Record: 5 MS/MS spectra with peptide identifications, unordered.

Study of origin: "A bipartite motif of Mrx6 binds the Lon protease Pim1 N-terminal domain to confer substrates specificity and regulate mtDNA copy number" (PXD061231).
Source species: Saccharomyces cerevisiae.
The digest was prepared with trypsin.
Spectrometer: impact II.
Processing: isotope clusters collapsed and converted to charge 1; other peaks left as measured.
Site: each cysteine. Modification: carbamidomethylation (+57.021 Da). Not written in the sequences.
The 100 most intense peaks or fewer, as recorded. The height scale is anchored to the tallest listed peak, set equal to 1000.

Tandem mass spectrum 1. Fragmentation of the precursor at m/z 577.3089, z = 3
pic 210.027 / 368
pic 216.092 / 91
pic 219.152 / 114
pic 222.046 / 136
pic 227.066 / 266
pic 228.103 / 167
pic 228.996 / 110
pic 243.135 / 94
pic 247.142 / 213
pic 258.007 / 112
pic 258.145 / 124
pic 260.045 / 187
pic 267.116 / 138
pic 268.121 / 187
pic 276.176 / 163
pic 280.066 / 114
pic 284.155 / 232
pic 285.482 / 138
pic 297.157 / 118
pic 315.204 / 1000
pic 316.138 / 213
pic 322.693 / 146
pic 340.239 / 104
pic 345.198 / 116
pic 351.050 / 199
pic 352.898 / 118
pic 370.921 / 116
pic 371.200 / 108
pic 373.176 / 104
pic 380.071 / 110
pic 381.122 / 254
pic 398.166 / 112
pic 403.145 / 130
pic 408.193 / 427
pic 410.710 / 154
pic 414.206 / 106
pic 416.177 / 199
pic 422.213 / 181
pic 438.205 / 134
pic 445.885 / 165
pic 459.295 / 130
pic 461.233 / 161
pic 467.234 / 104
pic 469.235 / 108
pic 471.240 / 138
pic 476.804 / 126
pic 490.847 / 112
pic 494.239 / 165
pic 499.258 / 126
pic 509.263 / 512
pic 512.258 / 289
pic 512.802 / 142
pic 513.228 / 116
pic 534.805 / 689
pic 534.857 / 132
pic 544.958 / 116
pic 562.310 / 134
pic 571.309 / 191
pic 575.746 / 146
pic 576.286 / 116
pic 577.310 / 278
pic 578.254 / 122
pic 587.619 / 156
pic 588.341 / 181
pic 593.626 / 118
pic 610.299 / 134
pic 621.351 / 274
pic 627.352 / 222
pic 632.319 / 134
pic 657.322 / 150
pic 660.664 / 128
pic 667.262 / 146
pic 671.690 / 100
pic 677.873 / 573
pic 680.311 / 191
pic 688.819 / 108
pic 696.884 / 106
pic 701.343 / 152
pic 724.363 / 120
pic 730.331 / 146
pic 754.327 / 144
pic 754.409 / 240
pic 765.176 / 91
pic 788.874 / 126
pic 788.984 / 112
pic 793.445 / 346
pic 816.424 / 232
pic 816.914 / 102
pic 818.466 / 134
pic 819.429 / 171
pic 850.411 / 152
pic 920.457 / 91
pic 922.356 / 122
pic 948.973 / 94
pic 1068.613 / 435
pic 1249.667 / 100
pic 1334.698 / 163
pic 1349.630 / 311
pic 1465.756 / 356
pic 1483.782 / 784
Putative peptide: VFENATPAEKQTVPAK
Match confidence: 0.90
Backbone bonds with an ion: 4 of 15 | Organism: Saccharomyces cerevisiae | Neutral mass: 1728.905 Da
Peak assignments:
315.204: y3
1068.613: y10
534.805: y10++
677.873: y13++
1483.782: y14
247.142: b2
1465.756: y14-H2O
219.152: a2
571.309: parent-H2O+++
577.310: parent+++
416.177: internal ENAT

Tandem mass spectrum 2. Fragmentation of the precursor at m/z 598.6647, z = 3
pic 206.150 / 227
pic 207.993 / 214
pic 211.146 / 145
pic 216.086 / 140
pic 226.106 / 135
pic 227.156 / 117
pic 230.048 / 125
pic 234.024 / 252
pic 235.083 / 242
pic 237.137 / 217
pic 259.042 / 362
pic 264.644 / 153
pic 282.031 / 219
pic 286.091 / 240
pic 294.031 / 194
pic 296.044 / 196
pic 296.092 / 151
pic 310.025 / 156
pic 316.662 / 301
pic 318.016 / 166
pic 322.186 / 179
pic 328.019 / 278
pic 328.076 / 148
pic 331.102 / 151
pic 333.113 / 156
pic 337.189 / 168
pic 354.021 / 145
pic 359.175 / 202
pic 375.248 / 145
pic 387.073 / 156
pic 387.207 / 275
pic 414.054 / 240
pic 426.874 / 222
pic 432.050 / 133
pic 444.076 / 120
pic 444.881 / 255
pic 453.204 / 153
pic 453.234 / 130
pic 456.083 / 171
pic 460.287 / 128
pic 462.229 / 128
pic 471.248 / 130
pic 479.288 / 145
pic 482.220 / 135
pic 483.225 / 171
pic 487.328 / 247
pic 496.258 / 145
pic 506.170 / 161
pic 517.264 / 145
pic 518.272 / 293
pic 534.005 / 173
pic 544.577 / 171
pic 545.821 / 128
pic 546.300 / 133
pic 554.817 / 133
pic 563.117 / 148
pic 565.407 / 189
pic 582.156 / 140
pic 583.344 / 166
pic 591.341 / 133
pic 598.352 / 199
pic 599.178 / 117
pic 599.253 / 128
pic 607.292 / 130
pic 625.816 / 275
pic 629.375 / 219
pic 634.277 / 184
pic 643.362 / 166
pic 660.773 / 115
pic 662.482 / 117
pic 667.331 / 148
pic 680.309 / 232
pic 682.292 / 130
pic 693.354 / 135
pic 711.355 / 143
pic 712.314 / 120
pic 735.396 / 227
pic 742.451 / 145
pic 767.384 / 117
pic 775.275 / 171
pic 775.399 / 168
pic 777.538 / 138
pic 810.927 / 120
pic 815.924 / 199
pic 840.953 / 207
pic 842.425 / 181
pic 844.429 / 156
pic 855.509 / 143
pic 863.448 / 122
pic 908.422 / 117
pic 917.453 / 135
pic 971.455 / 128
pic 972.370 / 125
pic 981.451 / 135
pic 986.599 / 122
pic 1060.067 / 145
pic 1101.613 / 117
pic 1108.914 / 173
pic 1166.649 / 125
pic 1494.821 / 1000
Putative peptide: IWTDLGHELELLNLK
Match confidence: 0.90
Backbone bonds with an ion: 5 of 14 | Organism: Saccharomyces cerevisiae | Neutral mass: 1792.972 Da
Peak assignments:
487.328: y4
554.817: y9++
583.344: y10++
1494.821: y13
840.953: y14++
545.821: y9-H2O++
546.300: y9-NH3++
815.924: b14-NH3++

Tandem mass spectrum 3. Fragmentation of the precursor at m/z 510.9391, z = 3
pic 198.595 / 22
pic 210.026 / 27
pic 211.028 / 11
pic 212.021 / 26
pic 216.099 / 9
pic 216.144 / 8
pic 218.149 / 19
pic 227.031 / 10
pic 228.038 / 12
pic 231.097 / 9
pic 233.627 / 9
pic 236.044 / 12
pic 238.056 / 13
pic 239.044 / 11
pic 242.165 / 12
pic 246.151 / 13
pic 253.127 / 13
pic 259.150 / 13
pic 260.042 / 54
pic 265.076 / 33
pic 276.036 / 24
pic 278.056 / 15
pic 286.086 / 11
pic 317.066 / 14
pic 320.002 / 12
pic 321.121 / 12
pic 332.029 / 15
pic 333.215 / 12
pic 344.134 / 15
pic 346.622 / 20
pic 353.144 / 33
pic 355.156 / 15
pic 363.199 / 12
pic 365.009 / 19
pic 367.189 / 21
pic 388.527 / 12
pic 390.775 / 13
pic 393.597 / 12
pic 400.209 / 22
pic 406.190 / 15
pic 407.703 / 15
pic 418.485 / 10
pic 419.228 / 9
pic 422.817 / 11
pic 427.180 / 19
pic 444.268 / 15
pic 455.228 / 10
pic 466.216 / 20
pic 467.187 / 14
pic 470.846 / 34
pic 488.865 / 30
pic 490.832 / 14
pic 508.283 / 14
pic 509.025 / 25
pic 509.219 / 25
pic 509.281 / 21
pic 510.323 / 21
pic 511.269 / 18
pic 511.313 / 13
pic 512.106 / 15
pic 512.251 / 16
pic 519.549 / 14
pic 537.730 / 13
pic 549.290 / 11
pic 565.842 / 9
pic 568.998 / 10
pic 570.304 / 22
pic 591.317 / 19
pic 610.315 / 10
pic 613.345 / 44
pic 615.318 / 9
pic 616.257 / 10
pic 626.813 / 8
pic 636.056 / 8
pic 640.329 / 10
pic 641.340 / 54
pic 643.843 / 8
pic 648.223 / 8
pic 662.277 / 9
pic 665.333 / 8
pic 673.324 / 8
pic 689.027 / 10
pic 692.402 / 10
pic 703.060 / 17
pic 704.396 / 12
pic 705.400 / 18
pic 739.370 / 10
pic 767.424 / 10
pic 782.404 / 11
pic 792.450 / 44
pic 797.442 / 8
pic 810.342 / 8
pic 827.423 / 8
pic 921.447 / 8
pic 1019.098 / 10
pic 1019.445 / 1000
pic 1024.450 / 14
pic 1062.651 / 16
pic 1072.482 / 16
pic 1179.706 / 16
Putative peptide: RAVENAWLTASNAK
Match confidence: 0.90
Backbone bonds with an ion: 6 of 13 | Organism: Saccharomyces cerevisiae | Neutral mass: 1529.795 Da
Peak assignments:
218.149: y2
419.228: y4
591.317: y6
704.396: y7
570.304: b5
641.340: b6
827.423: b7
613.345: a6

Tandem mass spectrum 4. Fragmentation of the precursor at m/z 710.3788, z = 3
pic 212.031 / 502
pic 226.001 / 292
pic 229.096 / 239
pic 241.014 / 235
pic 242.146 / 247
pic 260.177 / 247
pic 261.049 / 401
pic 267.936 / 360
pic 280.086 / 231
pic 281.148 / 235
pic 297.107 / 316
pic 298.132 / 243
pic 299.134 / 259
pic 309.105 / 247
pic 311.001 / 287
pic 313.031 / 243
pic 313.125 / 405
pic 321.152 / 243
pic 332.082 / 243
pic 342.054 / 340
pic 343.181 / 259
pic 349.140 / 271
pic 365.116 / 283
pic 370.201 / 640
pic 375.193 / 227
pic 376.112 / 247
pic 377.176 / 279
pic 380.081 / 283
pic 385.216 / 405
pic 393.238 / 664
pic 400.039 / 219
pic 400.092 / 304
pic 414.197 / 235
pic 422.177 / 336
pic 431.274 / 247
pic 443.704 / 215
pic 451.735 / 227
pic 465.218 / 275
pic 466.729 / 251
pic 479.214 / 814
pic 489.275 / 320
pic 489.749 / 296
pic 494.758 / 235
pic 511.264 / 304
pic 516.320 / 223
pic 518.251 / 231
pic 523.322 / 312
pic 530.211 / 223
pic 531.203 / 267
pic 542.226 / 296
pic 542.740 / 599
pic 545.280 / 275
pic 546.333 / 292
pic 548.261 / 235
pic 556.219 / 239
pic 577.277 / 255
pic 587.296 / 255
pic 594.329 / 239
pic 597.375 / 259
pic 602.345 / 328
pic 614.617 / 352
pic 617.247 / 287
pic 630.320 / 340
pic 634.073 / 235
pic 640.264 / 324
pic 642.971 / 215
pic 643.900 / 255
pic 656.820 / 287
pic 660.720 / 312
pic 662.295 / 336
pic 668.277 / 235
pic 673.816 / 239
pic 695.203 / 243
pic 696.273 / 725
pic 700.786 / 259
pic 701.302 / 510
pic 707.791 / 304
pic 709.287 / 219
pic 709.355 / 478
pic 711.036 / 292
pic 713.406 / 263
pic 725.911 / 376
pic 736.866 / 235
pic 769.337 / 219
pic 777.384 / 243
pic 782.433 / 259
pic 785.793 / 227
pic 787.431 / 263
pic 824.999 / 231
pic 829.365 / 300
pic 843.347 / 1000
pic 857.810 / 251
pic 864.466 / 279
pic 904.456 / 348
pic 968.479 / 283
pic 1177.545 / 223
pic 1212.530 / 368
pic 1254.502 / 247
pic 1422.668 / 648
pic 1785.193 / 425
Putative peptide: HGMSPDAFIQQVIQLAVFK
Match confidence: 0.85
Backbone bonds with an ion: 5 of 18 | Organism: Saccharomyces cerevisiae | Neutral mass: 2128.115 Da
Peak assignments:
523.322: y9++
643.900: y11++
313.125: b6++
696.273: b7
843.347: b8
422.177: b8++
542.740: b10++
1212.530: b11
298.132: a3
668.277: a7

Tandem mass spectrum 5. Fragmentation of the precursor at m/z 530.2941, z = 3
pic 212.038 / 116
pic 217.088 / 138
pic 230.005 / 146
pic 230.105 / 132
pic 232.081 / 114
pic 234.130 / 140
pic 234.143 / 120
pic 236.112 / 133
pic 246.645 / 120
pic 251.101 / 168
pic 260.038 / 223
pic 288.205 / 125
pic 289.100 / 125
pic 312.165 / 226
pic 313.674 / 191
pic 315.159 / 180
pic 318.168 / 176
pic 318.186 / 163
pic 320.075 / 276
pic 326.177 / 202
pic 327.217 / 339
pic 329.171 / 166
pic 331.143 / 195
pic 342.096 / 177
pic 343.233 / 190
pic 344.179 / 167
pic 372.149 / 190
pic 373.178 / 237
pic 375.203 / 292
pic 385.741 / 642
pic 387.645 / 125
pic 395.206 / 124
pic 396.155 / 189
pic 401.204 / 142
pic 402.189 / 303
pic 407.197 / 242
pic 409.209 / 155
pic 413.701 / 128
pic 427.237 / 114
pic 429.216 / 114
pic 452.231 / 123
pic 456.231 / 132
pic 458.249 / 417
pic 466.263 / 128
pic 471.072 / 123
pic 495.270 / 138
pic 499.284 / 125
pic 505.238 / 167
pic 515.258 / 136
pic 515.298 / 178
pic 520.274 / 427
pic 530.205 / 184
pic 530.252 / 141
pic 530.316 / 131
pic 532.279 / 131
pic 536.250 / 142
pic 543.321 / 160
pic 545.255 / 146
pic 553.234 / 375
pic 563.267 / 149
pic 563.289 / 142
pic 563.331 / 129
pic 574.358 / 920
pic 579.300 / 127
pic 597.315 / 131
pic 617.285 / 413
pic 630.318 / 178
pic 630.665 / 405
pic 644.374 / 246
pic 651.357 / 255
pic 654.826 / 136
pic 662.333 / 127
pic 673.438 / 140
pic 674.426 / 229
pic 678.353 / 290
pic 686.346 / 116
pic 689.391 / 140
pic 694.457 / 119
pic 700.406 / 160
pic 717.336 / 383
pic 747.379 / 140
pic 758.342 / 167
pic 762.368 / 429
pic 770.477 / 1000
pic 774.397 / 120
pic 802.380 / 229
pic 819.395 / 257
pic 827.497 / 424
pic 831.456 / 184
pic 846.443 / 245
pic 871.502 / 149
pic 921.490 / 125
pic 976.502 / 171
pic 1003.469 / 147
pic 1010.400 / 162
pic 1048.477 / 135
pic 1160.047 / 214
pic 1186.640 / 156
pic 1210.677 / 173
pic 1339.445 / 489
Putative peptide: KYDLNQGPVGGLLSK
Match confidence: 0.90
Backbone bonds with an ion: 6 of 14 | Organism: Saccharomyces cerevisiae | Neutral mass: 1587.860 Da
Peak assignments:
234.143: y2
574.358: y6
770.477: y8
385.741: y8++
827.497: y9
407.197: b3
520.274: b4
762.368: b6
819.395: b7
617.285: b5-NH3
373.178: b6-NH3++
802.380: b7-NH3
401.204: b7-H2O++